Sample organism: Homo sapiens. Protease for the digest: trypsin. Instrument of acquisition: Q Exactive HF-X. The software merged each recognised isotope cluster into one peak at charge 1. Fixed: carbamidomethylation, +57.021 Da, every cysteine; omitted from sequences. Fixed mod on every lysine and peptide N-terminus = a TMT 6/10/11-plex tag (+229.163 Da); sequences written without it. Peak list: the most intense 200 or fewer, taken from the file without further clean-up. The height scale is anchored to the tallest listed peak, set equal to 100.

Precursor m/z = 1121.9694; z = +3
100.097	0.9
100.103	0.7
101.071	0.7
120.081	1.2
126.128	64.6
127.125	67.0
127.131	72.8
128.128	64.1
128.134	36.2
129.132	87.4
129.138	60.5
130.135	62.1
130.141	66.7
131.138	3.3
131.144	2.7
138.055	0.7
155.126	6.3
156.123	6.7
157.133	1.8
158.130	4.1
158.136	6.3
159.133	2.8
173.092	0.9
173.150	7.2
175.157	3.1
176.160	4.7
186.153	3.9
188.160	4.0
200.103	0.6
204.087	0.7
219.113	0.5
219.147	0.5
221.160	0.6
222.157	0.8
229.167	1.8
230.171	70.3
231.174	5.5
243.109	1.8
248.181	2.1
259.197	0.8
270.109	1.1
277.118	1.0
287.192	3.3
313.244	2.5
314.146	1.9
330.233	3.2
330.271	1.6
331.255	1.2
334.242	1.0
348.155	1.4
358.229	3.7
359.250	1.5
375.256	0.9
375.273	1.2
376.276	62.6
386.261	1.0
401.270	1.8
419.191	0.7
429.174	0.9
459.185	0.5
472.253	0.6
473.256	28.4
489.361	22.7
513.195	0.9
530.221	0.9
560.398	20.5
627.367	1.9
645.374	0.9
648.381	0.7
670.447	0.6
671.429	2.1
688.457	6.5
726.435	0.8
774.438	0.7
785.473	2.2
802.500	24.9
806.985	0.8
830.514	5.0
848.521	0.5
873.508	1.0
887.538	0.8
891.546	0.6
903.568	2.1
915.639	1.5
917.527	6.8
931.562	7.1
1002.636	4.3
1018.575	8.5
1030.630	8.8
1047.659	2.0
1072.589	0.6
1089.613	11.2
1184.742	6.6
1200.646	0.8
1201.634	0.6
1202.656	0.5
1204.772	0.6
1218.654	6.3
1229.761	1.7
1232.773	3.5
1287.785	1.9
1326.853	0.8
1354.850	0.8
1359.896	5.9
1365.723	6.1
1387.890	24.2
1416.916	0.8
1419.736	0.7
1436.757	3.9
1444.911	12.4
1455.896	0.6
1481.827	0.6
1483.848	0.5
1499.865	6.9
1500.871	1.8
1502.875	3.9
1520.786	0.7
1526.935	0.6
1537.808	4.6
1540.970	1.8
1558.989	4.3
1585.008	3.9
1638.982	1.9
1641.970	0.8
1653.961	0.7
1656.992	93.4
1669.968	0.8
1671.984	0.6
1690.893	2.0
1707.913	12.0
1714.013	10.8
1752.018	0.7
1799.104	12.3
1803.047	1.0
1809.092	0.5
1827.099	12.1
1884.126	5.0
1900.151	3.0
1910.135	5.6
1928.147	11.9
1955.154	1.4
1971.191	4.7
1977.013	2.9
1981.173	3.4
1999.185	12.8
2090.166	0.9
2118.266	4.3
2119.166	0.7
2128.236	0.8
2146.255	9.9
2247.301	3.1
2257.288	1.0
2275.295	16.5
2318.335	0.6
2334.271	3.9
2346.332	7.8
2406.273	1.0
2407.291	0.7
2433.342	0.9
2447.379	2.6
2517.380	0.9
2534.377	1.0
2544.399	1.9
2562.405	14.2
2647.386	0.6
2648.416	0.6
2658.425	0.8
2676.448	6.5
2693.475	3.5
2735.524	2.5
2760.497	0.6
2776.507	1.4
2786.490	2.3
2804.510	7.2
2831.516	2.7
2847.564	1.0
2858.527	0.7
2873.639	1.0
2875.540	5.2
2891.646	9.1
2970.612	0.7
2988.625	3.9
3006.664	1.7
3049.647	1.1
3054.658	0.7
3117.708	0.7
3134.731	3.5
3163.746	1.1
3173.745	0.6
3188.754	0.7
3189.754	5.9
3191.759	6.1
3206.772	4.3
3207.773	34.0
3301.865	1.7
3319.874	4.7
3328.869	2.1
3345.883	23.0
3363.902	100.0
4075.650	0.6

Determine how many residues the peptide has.
Number of residues: 24.

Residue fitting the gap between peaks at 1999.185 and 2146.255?
Gap of 147.070 observed, consistent with residue mass 147.068 for phenylalanine (F).

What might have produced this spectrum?
GADKTVKGPDGLTAFEATDNQAIK - 99%

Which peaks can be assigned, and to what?
y1 = 376.276 | y2 = 489.361 | y3 = 560.398 | y4 = 688.457 | y5 = 802.500 | y6 = 917.527 | y7 = 1018.575 | y8 = 1089.613 | y9 = 1218.654 | y10 = 1365.723 | y11 = 1436.757 | y12 = 1537.808 | y14 = 1707.913 | y17 = 1977.013 | y18 = 2334.271 | y19 = 2433.342 | y20 = 2534.377 | y21 = 2891.646 | y22 = 3006.664 | b1 = 287.192 | b2 = 358.229 | b3 = 473.256 | b4 = 830.514 | b5 = 931.562 | b6 = 1030.630 | b7 = 1387.890 | b8 = 1444.911 | b10 = 1656.992 | b11 = 1714.013 | b12 = 1827.099 | b13 = 1928.147 | b14 = 1999.185 | b15 = 2146.255 | b16 = 2275.295 | b17 = 2346.332 | b18 = 2447.379 | b19 = 2562.405 | b20 = 2676.448 | b21 = 2804.510 | b22 = 2875.540 | b23 = 2988.625 | y1-NH3 = 359.250 | y4-H2O = 670.447 | y4-NH3 = 671.429 | y5-NH3 = 785.473 | y8-NH3 = 1072.589 | y9-H2O = 1200.646 | y9-NH3 = 1201.634 | y11-NH3 = 1419.736 | y12-NH3 = 1520.786 | y14-NH3 = 1690.893 | y20-NH3 = 2517.380 | y21-H2O = 2873.639 | b10-H2O = 1638.982 | b12-H2O = 1809.092 | b13-H2O = 1910.135 | b14-H2O = 1981.173 | b15-H2O = 2128.236 | b16-H2O = 2257.288 | b19-H2O = 2544.399 | b20-H2O = 2658.425 | b21-H2O = 2786.490 | b22-NH3 = 2858.527 | b23-H2O = 2970.612 | a1 = 259.197 | a2 = 330.233 | a5 = 903.568 | a6 = 1002.636 | a7 = 1359.896 | a8 = 1416.916 | a12 = 1799.104 | a13 = 1900.151 | a14 = 1971.191 | a15 = 2118.266 | a16 = 2247.301 | a17 = 2318.335 | a21 = 2776.507 | a22 = 2847.564 | p = 3363.902 | internal TA = 173.092 | internal QA = 200.103 | internal AF = 219.113 | internal NQ = 243.109 | internal GPD = 270.109 | internal FE = 277.118 | internal NQA = 314.146 | internal AFE = 348.155 | internal AFEA = 419.191 | internal DNQA = 429.174 | internal TDNQ = 459.185 | internal KGPD = 627.367 | internal ADKT = 645.374 | internal KTVK = 915.639 | imm Q = 101.071 | imm F = 120.081 | whole tag = 230.171 | tag reporter = 126.128 | tag reporter = 127.125 | tag reporter = 127.131 | tag reporter = 128.128 | tag reporter = 128.134 | tag reporter = 129.132 | tag reporter = 129.138 | tag reporter = 130.135 | tag reporter = 130.141 | tag reporter = 131.138 | tag reporter = 131.144 | whole tag iso1 = 231.174

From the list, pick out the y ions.
y1, y2, y3, y4, y5, y6, y7, y8, y9, y10, y11, y12, y14, y17, y18, y19, y20, y21 and y22.